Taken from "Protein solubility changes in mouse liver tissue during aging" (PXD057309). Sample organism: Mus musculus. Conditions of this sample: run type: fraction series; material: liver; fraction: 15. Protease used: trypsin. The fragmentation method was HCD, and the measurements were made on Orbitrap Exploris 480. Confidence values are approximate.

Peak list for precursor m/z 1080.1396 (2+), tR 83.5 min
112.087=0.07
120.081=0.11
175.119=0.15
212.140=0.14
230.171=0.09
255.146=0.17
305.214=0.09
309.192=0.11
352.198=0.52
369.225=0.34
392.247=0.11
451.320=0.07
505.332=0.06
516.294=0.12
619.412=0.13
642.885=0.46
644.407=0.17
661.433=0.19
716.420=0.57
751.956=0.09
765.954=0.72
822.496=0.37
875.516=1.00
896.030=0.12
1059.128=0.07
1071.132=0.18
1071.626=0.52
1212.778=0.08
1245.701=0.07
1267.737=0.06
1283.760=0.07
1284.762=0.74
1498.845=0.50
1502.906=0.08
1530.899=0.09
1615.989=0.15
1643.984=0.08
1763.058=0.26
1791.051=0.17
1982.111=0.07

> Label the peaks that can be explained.
ion	m/z
y1 +R	175.119
y3 +PP	369.225
y4 +F	516.294
y7 +FVI	875.516
y11	1245.701
y14 +PGV	1498.845
b1 +(tmtpro)-S	392.247
b2 +L	505.332
b3 +R	661.433
b10	1284.762
b10++	642.885
b11++ +F	716.420
b12 +V	1530.899
b12++	765.954
b13 +I	1643.984
b13++	822.496
b14 +F	1791.051
b14++	896.030
y2-NH3	255.146
y3-NH3	352.198
b3-NH3	644.407
b10-NH3	1267.737
a12	1502.906
a13	1615.989
a14	1763.058
parent-H2O++	1071.132
parent-NH3++	1071.626
imm R-NH3	112.087
imm F	120.081
tag ion	305.214

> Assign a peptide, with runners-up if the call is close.
1. (tmtpro)-SLRPGVAIADFVIFPPR (0.99)